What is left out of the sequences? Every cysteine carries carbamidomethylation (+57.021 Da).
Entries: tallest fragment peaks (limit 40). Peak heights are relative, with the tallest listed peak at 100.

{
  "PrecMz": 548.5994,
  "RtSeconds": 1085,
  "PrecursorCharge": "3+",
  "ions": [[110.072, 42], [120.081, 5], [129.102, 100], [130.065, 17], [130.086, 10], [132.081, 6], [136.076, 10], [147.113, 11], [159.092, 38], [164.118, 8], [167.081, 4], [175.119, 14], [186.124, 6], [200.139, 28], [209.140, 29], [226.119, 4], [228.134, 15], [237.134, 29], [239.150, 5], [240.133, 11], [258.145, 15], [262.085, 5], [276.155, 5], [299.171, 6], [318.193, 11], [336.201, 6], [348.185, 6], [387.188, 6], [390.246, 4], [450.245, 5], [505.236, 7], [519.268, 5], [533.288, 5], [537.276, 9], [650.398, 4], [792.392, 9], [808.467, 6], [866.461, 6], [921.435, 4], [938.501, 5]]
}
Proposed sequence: HVVNSWEMQKEEK
Estimated confidence: 99%
Alternative assignments: -
Molecular formula: C71H110N20O23S
Precursor mass error: -0.6 ppm
Intensity explained: 65%
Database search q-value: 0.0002
Protein: Trichoplein keratin filament-binding protein (TCHP, Q9BT92)
Position in protein: 161-173
Protein's organism: Homo sapiens
Stretches of unproven order: H1-V2, M8-Q9, K10-E11
Fragment annotation: {"147.113": "y1", "276.155": "y2", "533.288": "y4", "792.392": "y6", "921.435": "y7", "237.134": "b2", "336.201": "b3", "450.245": "b4", "537.276": "b5", "129.102": "y1-H2O", "130.086": "y1-NH3", "258.145": "y2-H2O", "387.188": "y3-H2O", "318.193": "b3-H2O", "519.268": "b5-H2O", "209.140": "a2", "110.072": "immonium H", "159.092": "immonium W"}

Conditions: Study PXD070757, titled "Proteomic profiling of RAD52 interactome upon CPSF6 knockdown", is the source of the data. Sampled organism(s): Homo sapiens. The sample: strain: HEK293T; material: cells; genotype: control shRNA; extract: anti-FLAG immunoprecipitation. Protein digestion was performed with trypsin. Instrument: Q Exactive (fragmentation by HCD).